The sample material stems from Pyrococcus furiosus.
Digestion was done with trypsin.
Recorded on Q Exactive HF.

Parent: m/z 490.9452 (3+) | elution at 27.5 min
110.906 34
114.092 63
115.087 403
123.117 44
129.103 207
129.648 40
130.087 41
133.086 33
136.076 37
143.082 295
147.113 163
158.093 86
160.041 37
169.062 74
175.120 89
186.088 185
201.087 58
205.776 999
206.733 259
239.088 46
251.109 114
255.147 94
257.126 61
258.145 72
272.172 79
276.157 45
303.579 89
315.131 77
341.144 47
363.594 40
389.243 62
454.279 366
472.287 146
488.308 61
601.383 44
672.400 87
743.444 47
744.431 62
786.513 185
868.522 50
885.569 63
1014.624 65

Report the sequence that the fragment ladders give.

The precursor ion (m/z 490.9452, charge 3+) has a neutral mass of 1469.814 Da.

y ladder, starting at 19.018 for water plus a proton, read from the C-terminus:
y1 147.113: +128.095 = K
y2 276.157: +129.044 = E
y3 389.243: +113.086 = L/I
y4 488.308: +99.065 = V
y5 601.383: +113.075 = L/I
y7 786.513: +185.130 = possibly G + K
y8 885.569: +99.056 = V
y9 1014.624: +129.055 = E
Gap between the last y ion and the whole peptide (MH+): 456.20 = residues left unassigned

b series | from N-terminus | start H+ (1.007):
b2 143.082: +142.075 = a gap consistent with A + A
b3 257.126: +114.044 = N

b 257.126 plus y 1014.624 differs from the neutral mass plus two protons by 200.08 = possibly A + E, or C + P

Partial sequence: (142.075 Da)N(200.08 Da)EV(185.130 Da)LVLEK. Mass does not tell L from I, so L stands for either.

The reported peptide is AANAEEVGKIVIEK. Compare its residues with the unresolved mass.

AA weighs 142.074, for the gap of 142.075.
AE weighs 200.080, for the gap of 200.08.
GK weighs 185.116, for the gap of 185.130.
The peptide's calculated mass is 1469.809 Da.

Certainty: high
Fragment annotation:
115.087: a2
129.103: y1-H2O
130.087: y1-NH3
143.082: b2
147.113: y1
257.126: b3
258.145: y2-H2O
276.157: y2
315.131: internal NAE
389.243: y3
488.308: y4
601.383: y5
786.513: y7
885.569: y8
1014.624: y9